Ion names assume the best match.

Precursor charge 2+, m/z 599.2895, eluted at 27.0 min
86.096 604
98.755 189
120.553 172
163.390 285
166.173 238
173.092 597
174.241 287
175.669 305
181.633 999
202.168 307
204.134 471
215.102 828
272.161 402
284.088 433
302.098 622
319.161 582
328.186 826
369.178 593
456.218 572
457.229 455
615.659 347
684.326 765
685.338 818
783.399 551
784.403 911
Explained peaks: 204.134 -> y2 | 319.161 -> y3 | 456.218 -> y4 | 684.326 -> y6 | 783.399 -> y7 | 302.098 -> b3 | 284.088 -> b3-H2O | 328.186 -> internal-DLV | 457.229 -> internal-DLVE | 86.096 -> L/I immonium
Assignment: EGDLVEVHN(+0.98)GK
Probability: 95%
Runners-up: none
Modified residues: deamidation on N9
Molecular formula: C50H80N14O20
Error: -2.4 ppm
Intensity explained: 45%
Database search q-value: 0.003
Stretches of unproven order: E1-D3, E6-V7, G10-K11

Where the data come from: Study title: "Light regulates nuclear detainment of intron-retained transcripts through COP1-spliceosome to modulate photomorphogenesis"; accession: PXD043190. The sample derives from Arabidopsis thaliana. Sample conditions: genotype: DCS2 overexpression (YFP tag); treatment: immunoprecipitation bait DCS2 (YFP tag). Protein cleavage by trypsin. Instrument: Orbitrap Fusion (fragmentation by HCD).